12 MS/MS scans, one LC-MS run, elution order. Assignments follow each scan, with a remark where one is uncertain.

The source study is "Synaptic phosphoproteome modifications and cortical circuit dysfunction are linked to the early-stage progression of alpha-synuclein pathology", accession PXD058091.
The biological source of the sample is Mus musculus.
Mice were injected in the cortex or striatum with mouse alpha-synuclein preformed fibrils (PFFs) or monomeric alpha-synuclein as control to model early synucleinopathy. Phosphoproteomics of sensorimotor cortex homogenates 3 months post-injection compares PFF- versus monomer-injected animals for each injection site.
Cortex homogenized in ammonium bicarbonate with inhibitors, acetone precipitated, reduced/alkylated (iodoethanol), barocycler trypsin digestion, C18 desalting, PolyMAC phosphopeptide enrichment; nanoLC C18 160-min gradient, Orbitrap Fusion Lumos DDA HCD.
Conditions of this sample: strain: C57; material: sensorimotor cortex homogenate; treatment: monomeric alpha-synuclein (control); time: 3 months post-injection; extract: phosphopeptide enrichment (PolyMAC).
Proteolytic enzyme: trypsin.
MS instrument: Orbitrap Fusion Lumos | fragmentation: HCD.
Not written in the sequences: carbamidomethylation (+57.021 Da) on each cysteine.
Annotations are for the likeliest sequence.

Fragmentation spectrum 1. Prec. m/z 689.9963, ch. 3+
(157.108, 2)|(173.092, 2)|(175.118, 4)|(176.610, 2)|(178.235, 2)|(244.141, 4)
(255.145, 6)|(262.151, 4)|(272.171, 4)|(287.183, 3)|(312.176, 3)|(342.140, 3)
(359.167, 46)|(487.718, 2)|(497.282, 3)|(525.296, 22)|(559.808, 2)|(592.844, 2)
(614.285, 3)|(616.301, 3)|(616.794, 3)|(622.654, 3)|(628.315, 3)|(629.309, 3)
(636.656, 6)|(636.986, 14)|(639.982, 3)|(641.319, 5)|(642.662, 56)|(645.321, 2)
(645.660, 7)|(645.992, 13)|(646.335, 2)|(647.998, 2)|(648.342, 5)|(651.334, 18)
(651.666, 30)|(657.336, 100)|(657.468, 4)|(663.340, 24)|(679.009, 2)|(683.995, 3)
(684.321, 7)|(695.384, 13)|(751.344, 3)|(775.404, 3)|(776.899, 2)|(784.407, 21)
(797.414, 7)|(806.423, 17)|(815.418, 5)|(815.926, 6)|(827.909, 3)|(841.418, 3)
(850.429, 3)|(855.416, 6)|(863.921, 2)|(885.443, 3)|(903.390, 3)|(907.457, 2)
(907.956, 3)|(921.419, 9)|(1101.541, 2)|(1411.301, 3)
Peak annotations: 657.336 is parent-H3PO4^3 | 359.167 is b3 | 525.296 is y9^2 | 806.423 is y15-H3PO4^2 | 695.384 is y6 | 921.419 is b9-H3PO4 | 684.321 is parent-NH3^3 | 855.416 is y15^2 | 255.145 is y2-NH3 | 272.171 is y2 | 175.118 is y1 | 244.141 is b2 | 907.956 is y17-H3PO4^2 isotope | 342.140 is b3-NH3 | 497.282 is y4 | 683.995 is parent-H2O^3 | 157.108 is y1-H2O | 907.457 is y17-H3PO4^2 | 559.808 is y10-H2O^2
Peptide candidates:
1. RSN[Deamidated]GPT[Phospho]HTSPTRPTPQPR, 80%

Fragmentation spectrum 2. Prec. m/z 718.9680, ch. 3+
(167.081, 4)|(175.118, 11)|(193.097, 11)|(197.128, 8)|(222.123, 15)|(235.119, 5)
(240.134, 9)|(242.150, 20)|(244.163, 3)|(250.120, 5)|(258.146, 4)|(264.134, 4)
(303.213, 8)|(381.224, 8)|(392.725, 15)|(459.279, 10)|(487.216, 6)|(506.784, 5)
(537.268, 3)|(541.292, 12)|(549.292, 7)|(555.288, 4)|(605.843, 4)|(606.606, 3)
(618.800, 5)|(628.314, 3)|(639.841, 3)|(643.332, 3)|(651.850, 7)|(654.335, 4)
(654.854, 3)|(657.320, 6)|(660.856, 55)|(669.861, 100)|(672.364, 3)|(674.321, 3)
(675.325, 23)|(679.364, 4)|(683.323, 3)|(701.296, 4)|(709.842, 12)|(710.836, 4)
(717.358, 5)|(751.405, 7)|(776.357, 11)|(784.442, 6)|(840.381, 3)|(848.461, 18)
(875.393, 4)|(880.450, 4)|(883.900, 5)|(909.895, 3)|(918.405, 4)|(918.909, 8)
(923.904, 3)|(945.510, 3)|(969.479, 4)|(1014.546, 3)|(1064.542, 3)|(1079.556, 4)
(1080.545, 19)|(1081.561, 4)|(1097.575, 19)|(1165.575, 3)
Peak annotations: 709.842 is y11-H2O^2 | 175.118 is y1 | 193.097 is a2 | 776.357 is y12^2 | 303.213 is y2 | 918.909 is y15-H3PO4^2 isotope | 618.800 is y9^2 | 883.900 is y14^2 | 918.405 is y15-H3PO4^2 | 875.393 is y14-NH3^2 | 683.323 is y10^2 | 674.321 is y10-H2O^2 | 840.381 is y13^2
Peptide candidates:
1. GYS[Phospho]SQDAEEQDREFEKR isolated at M+1, 60%
2. GY[Phospho]SSQDAEEQDREFEKR isolated at M+1, 25%
Too few site-determining ions to place the modification firmly.
Protein: 182 kDa tankyrase-1-binding protein (Tnks1bp1, P58871)

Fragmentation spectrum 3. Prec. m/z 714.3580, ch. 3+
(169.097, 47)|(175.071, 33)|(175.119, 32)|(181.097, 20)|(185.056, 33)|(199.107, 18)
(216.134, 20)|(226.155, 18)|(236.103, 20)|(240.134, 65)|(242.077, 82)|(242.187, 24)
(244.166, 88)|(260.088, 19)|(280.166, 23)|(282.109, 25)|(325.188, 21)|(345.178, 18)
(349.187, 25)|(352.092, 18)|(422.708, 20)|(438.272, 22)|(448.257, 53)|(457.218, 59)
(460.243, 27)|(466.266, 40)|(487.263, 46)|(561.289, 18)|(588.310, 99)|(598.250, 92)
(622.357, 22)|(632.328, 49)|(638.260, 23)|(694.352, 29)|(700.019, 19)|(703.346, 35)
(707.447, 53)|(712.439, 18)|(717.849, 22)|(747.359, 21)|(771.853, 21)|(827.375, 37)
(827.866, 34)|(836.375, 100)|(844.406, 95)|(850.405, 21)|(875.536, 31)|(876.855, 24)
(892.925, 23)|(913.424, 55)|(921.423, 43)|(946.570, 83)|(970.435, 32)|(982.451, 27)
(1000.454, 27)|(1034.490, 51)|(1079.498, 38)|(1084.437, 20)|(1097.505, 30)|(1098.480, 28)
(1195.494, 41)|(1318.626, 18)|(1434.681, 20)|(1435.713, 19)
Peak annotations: 844.406 is y8 | 598.250 is y11^2 | 244.166 is y2 | 946.570 is b10 | 240.134 is PAA internal | 457.218 is y9-H3PO4^2 | 913.424 is y9-H3PO4 | 707.447 is b7 | 632.328 is y6 | 1195.494 is y11 | 466.266 is PAPTV internal | 827.375 is y8-NH3 | 875.536 is b9 | 1097.505 is y11-H3PO4 | 460.243 is y4 | 1000.454 is y10-H3PO4 | 242.187 is b2 | 438.272 is b9^2 | 747.359 is y7 | 422.708 is y8^2 | 1435.713 is y15-H3PO4 | 352.092 is PSS[Phospho] internal | 226.155 is y2-H2O | 561.289 is y5
Peptide candidates:
1. LKPAPTVPAAPSS[Phospho]PDATSEPK, 98%
PTMs: phosphorylation on S13
Explained intensity: 44%
Protein: Cell cycle exit and neuronal differentiation protein 1 (Cend1, Q9JKC6)

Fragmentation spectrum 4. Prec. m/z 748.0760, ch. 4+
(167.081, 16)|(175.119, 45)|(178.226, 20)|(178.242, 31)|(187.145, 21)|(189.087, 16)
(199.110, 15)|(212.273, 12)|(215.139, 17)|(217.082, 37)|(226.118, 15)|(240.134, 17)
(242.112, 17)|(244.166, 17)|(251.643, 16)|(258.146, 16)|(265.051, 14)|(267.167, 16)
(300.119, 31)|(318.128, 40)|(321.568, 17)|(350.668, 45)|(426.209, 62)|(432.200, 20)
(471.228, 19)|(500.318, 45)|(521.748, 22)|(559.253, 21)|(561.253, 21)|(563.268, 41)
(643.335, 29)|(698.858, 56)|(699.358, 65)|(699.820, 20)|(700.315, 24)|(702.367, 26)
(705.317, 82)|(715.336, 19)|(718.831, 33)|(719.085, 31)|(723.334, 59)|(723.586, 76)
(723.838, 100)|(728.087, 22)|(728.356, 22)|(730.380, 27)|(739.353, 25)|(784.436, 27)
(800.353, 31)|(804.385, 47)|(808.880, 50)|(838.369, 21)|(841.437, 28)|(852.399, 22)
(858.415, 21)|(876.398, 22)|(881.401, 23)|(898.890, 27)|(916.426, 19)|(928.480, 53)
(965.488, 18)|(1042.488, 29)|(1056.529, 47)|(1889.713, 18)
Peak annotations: 723.838 is parent-H3PO4^4 2nd isotope | 705.317 is y5 | 723.586 is parent-H3PO4^4 isotope | 426.209 is b4 | 723.334 is parent-H3PO4^4 | 804.385 is y6 | 350.668 is b6^2 | 175.119 is y1 | 563.268 is b5 | 318.128 is y2-NH3 | 1042.488 is y8 | 700.315 is b6 | 521.748 is y8^2 | 432.200 is y3 | 471.228 is y7^2 | 916.426 is b8-H2O
Peptide candidates:
1. RGPDHHFSGS[Phospho]TKDVSEETHVCLPCR isolated at M+1, 25%
2. RGPDHHFS[Phospho]GSTKDVSEETHVCLPCR isolated at M+1, 25%
3. RGPDHHFSGSTKDVS[Phospho]EETHVCLPCR isolated at M+1, 20%
4. RGPDHHFSGST[Phospho]KDVSEETHVCLPCR isolated at M+1, 15%
Too few site-determining ions to place the modification firmly.
Protein: Metabotropic glycine receptor (Gpr158, Q8C419)

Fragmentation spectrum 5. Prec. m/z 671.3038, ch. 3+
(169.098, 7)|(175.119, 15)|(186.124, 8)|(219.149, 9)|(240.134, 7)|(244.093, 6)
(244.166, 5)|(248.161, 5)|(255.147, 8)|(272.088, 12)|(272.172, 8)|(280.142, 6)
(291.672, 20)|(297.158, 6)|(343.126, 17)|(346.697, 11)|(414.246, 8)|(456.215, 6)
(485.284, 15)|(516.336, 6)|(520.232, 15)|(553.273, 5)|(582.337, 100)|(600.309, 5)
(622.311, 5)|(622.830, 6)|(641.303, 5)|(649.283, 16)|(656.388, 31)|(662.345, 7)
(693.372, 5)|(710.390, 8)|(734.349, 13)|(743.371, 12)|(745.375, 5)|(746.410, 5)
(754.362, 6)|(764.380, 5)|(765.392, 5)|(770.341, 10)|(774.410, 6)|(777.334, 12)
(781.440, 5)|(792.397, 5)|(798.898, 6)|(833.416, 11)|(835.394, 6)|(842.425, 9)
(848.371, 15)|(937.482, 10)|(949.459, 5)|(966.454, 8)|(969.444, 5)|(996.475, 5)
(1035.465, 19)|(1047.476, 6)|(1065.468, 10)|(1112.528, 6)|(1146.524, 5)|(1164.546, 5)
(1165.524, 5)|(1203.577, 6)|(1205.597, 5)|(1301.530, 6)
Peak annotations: 343.126 is b3 | 649.283 is y5 | 175.119 is y1 | 848.371 is y7 | 520.232 is y4 | 777.334 is y6 | 272.088 is b2 | 770.341 is y14-NH3^2 | 1065.468 is b10 | 280.142 is AAH internal | 456.215 is b4 | 835.394 is y15^2 | 244.093 is a2 | 1164.546 is b11 | 1146.524 is b11-H2O
Peptide candidates:
1. [Formyl]-NEAIQAAHDSVAQEGQCR, 85%
PTMs: formylation on the N-terminus
Explained intensity: 24%
Protein: Ubiquitin carboxyl-terminal hydrolase isozyme L1 (Uchl1, Q9R0P9)

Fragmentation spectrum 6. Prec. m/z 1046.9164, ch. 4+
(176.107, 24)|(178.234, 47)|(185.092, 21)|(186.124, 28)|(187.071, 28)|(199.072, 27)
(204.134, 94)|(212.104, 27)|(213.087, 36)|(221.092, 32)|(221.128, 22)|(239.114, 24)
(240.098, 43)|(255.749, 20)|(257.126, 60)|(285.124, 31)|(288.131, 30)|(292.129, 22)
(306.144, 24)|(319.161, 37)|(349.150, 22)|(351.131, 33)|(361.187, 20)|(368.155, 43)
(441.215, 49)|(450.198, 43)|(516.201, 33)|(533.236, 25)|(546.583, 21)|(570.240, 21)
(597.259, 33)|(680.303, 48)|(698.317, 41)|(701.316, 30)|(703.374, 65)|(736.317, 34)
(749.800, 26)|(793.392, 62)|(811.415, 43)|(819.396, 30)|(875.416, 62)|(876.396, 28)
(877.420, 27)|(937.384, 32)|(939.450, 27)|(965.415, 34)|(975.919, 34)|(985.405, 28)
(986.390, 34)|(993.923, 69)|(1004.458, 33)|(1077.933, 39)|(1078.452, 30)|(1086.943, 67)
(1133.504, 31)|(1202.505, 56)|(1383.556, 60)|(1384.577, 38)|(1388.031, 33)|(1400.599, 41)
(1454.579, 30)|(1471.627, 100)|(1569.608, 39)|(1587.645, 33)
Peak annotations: 204.134 is y2 | 703.374 is y6 | 875.416 is y8 | 793.392 is b7-H2O | 680.303 is b6-H2O | 450.198 is TGYQ internal | 811.415 is b7 | 698.317 is b6 | 1569.608 is y14-H3PO4 | 319.161 is y3 | 597.259 is b5 | 1004.458 is y9 | 1133.504 is y10 | 288.131 is b3-H2O | 186.124 is y2-H2O | 939.450 is b8 | 749.800 is y13-H3PO4^2 | 306.144 is b3 | 221.128 is a2 | 349.150 is GYQ internal
Peptide candidates:
1. FTGYQTIQQQSSSETEGEGGNTADAS[Phospho]S[Phospho]EEEGDRVEDGK isolated at M+1, 15%
2. FTGYQTIQQQS[Phospho]SS[Phospho]ETEGEGGNTADASSEEEGDRVEDGK isolated at M+1, 5%
3. FTGYQTIQQQS[Phospho]S[Phospho]SETEGEGGNTADASSEEEGDRVEDGK isolated at M+1, 5%
4. FTGYQTIQQQSS[Phospho]S[Phospho]ETEGEGGNTADASSEEEGDRVEDGK isolated at M+1, 5%
Too few site-determining ions to place the modification firmly.

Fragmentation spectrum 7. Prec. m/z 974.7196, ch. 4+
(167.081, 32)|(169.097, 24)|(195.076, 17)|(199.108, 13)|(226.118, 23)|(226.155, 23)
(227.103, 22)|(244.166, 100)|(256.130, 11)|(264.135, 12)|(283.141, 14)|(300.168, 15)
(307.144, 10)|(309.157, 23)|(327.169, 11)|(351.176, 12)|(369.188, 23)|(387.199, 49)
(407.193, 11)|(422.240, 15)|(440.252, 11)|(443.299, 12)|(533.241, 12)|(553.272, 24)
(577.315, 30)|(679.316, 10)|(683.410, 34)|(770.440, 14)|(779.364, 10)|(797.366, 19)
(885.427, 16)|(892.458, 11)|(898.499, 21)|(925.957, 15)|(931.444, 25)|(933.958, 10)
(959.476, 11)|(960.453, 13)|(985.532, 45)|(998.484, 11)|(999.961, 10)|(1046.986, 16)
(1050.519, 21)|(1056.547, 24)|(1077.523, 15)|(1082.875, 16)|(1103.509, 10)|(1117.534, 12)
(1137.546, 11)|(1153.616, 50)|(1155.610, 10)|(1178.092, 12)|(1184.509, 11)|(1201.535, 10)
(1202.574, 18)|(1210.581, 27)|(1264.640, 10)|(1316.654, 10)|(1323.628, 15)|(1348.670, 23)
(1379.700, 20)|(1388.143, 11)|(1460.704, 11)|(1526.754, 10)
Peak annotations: 244.166 is y2 | 1153.616 is y13 | 387.199 is b4 | 985.532 is y11 | 683.410 is y7 | 577.315 is y13^2 | 1056.547 is y21-NH3^2 | 169.097 is PA internal | 553.272 is b6-H3PO4 | 369.188 is b4-H2O | 226.118 is PGA internal | 226.155 is y2-H2O | 227.103 is PE internal | 898.499 is y10 | 300.168 is b3 | 770.440 is y8 | 283.141 is b3-NH3 | 199.108 is TP internal | 1178.092 is y23^2 | 407.193 is PPPD internal | 327.169 is SPAA internal | 256.130 is SPA internal | 440.252 is PGATI internal | 1103.509 is b12-H3PO4
Peptide candidates:
1. GNKSPS[Phospho]PPPDGSPAATPEIRVN[Deamidated]HEPEPASGASPGATIPK, 80%
2. GNKSPS[Phospho]PPPDGSPAATPEIRVNHEPEPASGASPGATIPK isolated at M+1, 5%
A deamidated peptide is hard to tell from a heavier isotope of the unmodified one.
Protein: Myc box-dependent-interacting protein 1 (Bin1, O08539)

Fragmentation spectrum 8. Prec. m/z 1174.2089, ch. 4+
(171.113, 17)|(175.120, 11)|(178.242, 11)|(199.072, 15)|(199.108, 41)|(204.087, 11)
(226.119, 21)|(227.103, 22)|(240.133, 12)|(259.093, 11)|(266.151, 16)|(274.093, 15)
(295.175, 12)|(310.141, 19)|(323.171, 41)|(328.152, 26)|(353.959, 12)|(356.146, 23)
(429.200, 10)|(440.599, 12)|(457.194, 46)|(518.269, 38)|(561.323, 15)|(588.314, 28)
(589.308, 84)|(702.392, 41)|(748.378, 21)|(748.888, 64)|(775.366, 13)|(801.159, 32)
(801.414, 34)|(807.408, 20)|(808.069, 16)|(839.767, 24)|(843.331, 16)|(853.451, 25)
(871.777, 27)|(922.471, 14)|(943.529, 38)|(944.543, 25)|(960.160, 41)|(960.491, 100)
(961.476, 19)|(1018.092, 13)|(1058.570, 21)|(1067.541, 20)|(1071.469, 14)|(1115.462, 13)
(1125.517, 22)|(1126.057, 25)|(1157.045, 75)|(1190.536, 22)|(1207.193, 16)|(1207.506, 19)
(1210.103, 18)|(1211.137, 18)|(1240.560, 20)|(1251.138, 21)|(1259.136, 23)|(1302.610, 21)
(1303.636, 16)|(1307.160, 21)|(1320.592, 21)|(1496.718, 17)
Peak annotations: 589.308 is y6 | 457.194 is b4 | 702.392 is y7 | 199.108 is b2 | 518.269 is y5 | 943.529 is y9 | 328.152 is b3 | 356.146 is PEE internal | 1058.570 is y10 | 1302.610 is y12 | 310.141 is b3-H2O | 171.113 is a2 | 175.120 is y1 | 429.200 is a4
Peptide candidates:
1. TPEELEDDS[Phospho]DFEQEDYDVRS[Phospho]RTS[Phospho]VQT[Phospho]EDDQLIAGQSAR, 10%
2. TPEELEDDS[Phospho]DFEQEDY[Phospho]DVRS[Phospho]RTS[Phospho]VQTEDDQLIAGQSAR, 10%
3. TPEELEDDS[Phospho]DFEQEDY[Phospho]DVRSRTS[Phospho]VQT[Phospho]EDDQLIAGQSAR, 10%
4. TPEELEDDS[Phospho]DFEQEDY[Phospho]DVRS[Phospho]RTSVQT[Phospho]EDDQLIAGQSAR, 5%
Too few site-determining ions to place the modification firmly.

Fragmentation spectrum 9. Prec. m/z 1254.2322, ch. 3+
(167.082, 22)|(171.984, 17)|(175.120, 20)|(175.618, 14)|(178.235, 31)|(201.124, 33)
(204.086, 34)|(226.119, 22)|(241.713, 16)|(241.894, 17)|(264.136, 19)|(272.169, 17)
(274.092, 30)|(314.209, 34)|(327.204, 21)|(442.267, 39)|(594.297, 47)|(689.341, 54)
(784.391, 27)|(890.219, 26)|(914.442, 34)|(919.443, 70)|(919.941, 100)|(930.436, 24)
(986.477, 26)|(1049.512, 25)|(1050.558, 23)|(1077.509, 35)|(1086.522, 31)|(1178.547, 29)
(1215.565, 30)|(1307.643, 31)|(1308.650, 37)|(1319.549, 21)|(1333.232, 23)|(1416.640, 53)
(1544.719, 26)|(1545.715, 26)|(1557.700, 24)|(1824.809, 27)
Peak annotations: 919.941 is y16^2 isotope | 919.443 is y16^2 | 689.341 is b6 | 1416.640 is y12 | 1077.509 is b9 | 914.442 is b8 | 1086.522 is y9 | 1215.565 is y10 | 1178.547 is b10 | 1824.809 is b15-H3PO4 | 784.391 is y6 | 1545.715 is y13 isotope | 1544.719 is y13 | 1049.512 is a9 | 175.120 is y1
Peptide candidates:
1. RPYTGNPQYTYNNWS[Phospho]PPVQSNETSNGYFLER isolated at M+1, 80%
2. RPYTGNPQYTY[Phospho]NNWSPPVQSNETSNGYFLER isolated at M+1, 5%
Too few site-determining ions to place the modification firmly.
Protein: Ubiquitin carboxyl-terminal hydrolase 9X (Usp9x, P70398)

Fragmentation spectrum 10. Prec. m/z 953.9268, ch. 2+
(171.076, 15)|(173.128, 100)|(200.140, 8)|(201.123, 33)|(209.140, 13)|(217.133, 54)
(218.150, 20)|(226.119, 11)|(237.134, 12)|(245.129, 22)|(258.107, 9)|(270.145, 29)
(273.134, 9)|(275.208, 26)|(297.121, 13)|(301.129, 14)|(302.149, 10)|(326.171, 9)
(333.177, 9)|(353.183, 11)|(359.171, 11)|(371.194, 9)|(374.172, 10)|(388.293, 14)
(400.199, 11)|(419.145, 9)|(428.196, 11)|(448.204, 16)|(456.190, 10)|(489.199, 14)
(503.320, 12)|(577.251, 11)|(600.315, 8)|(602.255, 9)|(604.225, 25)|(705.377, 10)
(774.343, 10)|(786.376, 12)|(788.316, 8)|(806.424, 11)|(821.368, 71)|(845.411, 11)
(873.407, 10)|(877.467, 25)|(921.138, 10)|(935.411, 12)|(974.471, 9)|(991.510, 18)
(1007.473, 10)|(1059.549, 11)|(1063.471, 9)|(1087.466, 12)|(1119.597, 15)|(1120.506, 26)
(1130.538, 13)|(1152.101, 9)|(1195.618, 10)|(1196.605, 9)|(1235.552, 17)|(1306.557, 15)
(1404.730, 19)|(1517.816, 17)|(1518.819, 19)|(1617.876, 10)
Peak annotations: 821.368 is y7 | 217.133 is a2 | 201.123 is y2-NH3 | 604.225 is PFEDD internal | 245.129 is b2 | 218.150 is y2 | 448.204 is y4 | 489.199 is PFED internal | 935.411 is y8 | 359.171 is b4 | 577.251 is y5 | 456.190 is b5-NH3 | 302.149 is b3 | 374.172 is PFE internal | 1063.471 is y10 | 333.177 is y3 | 602.255 is b6 | 200.140 is y2-H2O
Peptide candidates:
1. PFGGNEANGGANPFEDDAK, 90%
PTMs: none
Explained intensity: 34%
Protein: Protein kinase C and casein kinase substrate in neurons protein 1 (Pacsin1, Q61644)

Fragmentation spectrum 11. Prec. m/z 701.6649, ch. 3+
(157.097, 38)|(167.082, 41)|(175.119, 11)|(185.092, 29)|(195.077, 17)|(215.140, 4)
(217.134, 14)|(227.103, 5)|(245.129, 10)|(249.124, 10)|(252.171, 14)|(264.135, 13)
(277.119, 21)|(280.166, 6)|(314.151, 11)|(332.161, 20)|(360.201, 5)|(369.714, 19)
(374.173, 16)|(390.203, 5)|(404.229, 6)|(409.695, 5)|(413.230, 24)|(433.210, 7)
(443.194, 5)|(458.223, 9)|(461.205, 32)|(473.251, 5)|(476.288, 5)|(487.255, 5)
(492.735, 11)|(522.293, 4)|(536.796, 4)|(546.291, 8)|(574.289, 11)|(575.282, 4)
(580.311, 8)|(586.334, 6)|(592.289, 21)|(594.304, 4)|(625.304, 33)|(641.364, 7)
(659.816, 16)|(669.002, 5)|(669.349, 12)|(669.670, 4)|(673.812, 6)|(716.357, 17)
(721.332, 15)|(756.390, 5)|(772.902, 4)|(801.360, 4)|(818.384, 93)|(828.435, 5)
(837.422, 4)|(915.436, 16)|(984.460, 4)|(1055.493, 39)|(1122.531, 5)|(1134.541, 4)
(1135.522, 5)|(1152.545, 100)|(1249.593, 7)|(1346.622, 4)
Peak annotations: 461.205 is b4 | 721.332 is y11^2 | 574.289 is b5 | 175.119 is y1 | 546.291 is a5 | 433.210 is a4 | 443.194 is b4-H2O | 756.390 is b7-H2O | 1134.541 is b10 | 215.140 is a2
Peptide candidates:
1. ELSMLSLICSCFYPEPR isolated at M+1, 45%

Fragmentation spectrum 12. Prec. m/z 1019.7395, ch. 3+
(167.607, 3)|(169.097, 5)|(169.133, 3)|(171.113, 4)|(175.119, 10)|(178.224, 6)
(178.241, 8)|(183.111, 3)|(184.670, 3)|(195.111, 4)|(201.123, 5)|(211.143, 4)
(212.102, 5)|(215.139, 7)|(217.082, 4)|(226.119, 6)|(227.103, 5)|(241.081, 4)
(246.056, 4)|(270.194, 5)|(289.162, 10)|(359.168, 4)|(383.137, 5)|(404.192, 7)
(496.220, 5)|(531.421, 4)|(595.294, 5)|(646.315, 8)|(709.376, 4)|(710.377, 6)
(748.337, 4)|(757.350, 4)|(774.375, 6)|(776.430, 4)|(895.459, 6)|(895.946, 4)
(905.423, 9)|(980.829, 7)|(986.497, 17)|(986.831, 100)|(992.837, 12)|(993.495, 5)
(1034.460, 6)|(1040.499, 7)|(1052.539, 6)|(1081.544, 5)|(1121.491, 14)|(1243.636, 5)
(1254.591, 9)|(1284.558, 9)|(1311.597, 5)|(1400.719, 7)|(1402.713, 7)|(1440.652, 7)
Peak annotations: 1121.491 is y10 | 175.119 is y1 | 289.162 is y3 | 1284.558 is y11 | 905.423 is y8 | 646.315 is y6 | 404.192 is y4 | 774.375 is y7 | 1034.460 is y9 | 757.350 is y7-NH3
Peptide candidates:
1. GSDLS[Phospho]DIMEEDEEELYSEMQLEDGGR isolated at M+1, 55%
2. GS[Phospho]DLSDIMEEDEEELYSEMQLEDGGR isolated at M+1, 35%
Too few site-determining ions to place the modification firmly.
Protein: RIMS-binding protein 2 (Rimbp2, Q80U40)